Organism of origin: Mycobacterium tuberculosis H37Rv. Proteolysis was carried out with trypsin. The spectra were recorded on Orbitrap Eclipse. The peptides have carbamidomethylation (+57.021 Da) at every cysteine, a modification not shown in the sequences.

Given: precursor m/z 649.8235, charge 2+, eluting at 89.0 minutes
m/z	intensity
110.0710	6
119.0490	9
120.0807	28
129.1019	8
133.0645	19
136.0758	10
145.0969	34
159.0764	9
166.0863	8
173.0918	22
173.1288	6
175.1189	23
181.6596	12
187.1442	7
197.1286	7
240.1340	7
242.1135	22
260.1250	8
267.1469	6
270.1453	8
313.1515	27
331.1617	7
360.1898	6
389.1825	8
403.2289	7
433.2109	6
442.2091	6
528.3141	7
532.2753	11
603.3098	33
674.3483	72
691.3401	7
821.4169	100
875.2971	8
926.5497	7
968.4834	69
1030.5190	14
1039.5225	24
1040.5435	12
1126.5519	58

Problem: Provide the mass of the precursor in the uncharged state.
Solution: 1297.632 Da, found by subtracting 1.00728 from the m/z and multiplying the difference by 2.

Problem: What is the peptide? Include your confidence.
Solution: TASAFFAAELDR - near certain

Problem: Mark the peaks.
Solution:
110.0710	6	unassigned
119.0490	9	unassigned
120.0807	28	immonium F
129.1019	8	unassigned
133.0645	19	unassigned
136.0758	10	unassigned
145.0969	34	a_2+
159.0764	9	internal-AS
166.0863	8	unassigned
173.0918	22	b_2+
173.1288	6	unassigned
175.1189	23	y_1+
181.6596	12	unassigned
187.1442	7	unassigned
197.1286	7	unassigned
240.1340	7	unassigned
242.1135	22	b_3-H2O+
260.1250	8	b_3+
267.1469	6	unassigned
270.1453	8	unassigned
313.1515	27	b_4-H2O+
331.1617	7	b_4+
360.1898	6	unassigned
389.1825	8	unassigned
403.2289	7	y_3+
433.2109	6	unassigned
442.2091	6	unassigned
528.3141	7	unassigned
532.2753	11	y_4+
603.3098	33	y_5+
674.3483	72	y_6+
691.3401	7	unassigned
821.4169	100	y_7+
875.2971	8	unassigned
926.5497	7	unassigned
968.4834	69	y_8+
1030.5190	14	unassigned
1039.5225	24	y_9+
1040.5435	12	unassigned
1126.5519	58	y_10+